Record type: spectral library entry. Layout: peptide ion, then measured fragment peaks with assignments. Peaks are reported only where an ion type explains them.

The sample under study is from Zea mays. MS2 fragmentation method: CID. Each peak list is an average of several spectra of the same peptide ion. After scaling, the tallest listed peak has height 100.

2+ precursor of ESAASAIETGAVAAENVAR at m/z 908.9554
(730.374 100) (y7)
(958.499 88) (y10 13C)
(957.494 88) (y10)
(499.206 78) (b6-H2O)
(829.443 71) (y8)
(1059.549 70) (y11 13C)
(1187.592 70) (y12)
(517.218 61) (b6)
(1058.550 59) (y11)
(1300.673 55) (y13)
(842.380 53) (b9-H2O)
(900.458 40) (y9)
(659.329 40) (y6)
(428.171 39) (b5-H2O)
(359.149 39) (b4)
(759.343 35) (b8)
(860.381 30) (b9)
(612.291 28) (b7-H2O)
(1088.517 24) (b12 13C)
(900.417 22) (parent-NH3++)
(1087.510 20) (b12)
(988.446 20) (b11)
(899.399 18) (b10-H2O)
(446.185 16) (b5)
(741.333 16) (b8-H2O)
(459.262 10) (y4)
(917.409 10) (b10)
(588.300 6) (y5)
Estimated confidence: 99%

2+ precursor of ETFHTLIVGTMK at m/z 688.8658
(679.850 100) (parent-H2O++)
(862.494 59) (y8)
(761.446 32) (y7)
(500.278 25) (y9++)
(999.550 24) (y9)
(842.426 22) (b7)
(711.336 22) (b6-H2O)
(535.282 22) (y5)
(729.348 20) (b6)
(573.812 19) (y10++)
(515.216 19) (b4)
(436.215 19) (y4)
(648.366 16) (y6)
(598.257 14) (b5-H2O)
(616.262 14) (b5)
(487.221 13) (a4)
(941.494 12) (b8)
(624.836 12) (y11++ 13C)
(624.335 12) (y11++)
(824.419 11) (b7-H2O)
(497.206 10) (b4-H2O)
(278.148 8) (y2)
(564.809 8) (y10-H2O++)
(1081.551 8) (b10-H2O)
Estimated confidence: 99%

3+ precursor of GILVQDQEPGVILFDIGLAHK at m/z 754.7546
(900.481 100) (y8)
(690.396 65) (y13++)
(1013.566 64) (y9)
(284.192 45) (b3)
(638.389 43) (y6)
(525.306 38) (y5)
(1126.648 37) (y10)
(940.488 34) (y17++)
(501.188 32) (QDQE internal)
(883.443 28) (b8)
(931.978 24) (y17-NH3++)
(876.459 23) (y16++)
(990.523 23) (y18++ 13C)
(1379.786 23) (y13)
(1136.583 19) (b11)
(383.260 18) (b4)
(1037.512 16) (b10)
(990.016 16) (y18++)
(372.143 15) (QDQ internal)
(511.318 14) (b5)
(373.130 12) (DQE internal)
(626.343 12) (b6)
(810.433 12) (y15-NH3++)
(480.307 9) (PGVIL internal)
Estimated confidence: 99%

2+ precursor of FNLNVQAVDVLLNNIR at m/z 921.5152
(588.304 100) (b5)
(770.365 62) (b7-NH3)
(571.275 50) (b5-NH3)
(560.310 34) (a5)
(489.241 33) (b4)
(787.396 31) (b7)
(402.239 28) (y3)
(528.308 27) (y9++)
(1213.652 23) (b11)
(1001.498 20) (b9)
(699.327 19) (b6-NH3)
(262.116 19) (b2)
(472.209 19) (b4-NH3)
(716.367 18) (b6)
(886.468 17) (b8)
(1101.554 15) (b10 13C)
(1100.557 15) (b10)
(375.197 14) (b3)
(572.286 14) (b5-NH3 13C)
(869.439 13) (b8-NH3)
(1083.533 12) (b10-NH3)
Estimated confidence: 99%